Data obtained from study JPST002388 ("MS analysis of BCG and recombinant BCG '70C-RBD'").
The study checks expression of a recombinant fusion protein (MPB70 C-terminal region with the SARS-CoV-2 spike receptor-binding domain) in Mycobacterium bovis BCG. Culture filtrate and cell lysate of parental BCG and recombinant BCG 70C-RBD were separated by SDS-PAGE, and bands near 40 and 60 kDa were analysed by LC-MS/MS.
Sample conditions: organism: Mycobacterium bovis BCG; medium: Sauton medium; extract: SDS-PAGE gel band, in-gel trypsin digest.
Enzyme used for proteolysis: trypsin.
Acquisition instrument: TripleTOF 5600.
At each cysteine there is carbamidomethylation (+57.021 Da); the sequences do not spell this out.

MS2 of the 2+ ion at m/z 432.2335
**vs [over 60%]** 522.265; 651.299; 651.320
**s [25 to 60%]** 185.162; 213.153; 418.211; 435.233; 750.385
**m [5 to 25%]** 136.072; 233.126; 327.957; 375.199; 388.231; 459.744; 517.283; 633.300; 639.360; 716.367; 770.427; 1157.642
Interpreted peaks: 435.233 y3+ +PYR, 522.265 y4+ +S, 651.320 y5+ +E, 750.385 y6+ +V, 418.211 y3-NH3+, 633.300 y5-H2O+, 185.162 a2+
Match: LVESPYR (prob. 99%)
Calculated mass: 862.4549 Da
Bonds covered: 4 of 6